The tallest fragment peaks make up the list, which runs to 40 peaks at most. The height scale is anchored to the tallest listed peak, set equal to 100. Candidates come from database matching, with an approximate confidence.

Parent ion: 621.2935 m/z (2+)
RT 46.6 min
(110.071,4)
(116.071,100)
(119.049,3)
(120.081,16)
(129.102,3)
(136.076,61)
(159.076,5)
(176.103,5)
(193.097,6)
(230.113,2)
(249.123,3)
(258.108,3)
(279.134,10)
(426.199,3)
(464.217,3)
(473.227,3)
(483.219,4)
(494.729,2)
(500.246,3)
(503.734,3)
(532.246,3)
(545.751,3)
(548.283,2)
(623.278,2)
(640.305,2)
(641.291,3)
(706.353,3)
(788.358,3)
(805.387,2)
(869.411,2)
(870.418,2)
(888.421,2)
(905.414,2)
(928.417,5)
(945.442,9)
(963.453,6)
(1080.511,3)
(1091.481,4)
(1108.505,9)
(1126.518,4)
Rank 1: QEK[GG]SAFTGYP
Reliability: confident
Close rivals: none found
PTMs: a diglycine remnant of ubiquitin on K3
Elemental formula: C55H80N14O19
Monoisotopic mass: 1240.5724 Da
Precursor error: +0.0 ppm
Matched intensity: 81%
From protein: Actin cortical patch SUR7/pH-response regulator PalI (A0A0F7SHG3)
Protein's organism: Phaffia rhodozyma
Order taken from the database: Q1-E2, S4-F6, T7-G8
Assigned peaks: 116.071 y1, 120.081 imm(F), 136.076 imm(Y), 159.076 internal SA, 230.113 a2, 249.123 internal FT, 258.108 b2, 279.134 y2, 473.227 b8-H2O++, 483.219 b3-NH3, 500.246 b3, 548.283 internal K[GG]SAF, 640.305 b5-H2O, 641.291 b5-NH3, 788.358 b6-NH3, 805.387 b6, 888.421 b7-H2O, 945.442 b8-H2O, 963.453 b8, 1108.505 b9-H2O, 1126.518 b9

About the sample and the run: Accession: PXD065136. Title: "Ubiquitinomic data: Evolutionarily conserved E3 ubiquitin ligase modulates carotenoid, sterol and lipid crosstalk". The biological material was derived from Phaffia rhodozyma. Experimental condition: strain: CBS 6938; material: cells; time: 12 h culture; extract: K-ε-GG ubiquitin remnant peptide enrichment. The protease used was trypsin. Instrument: Q Exactive HF-X, HCD.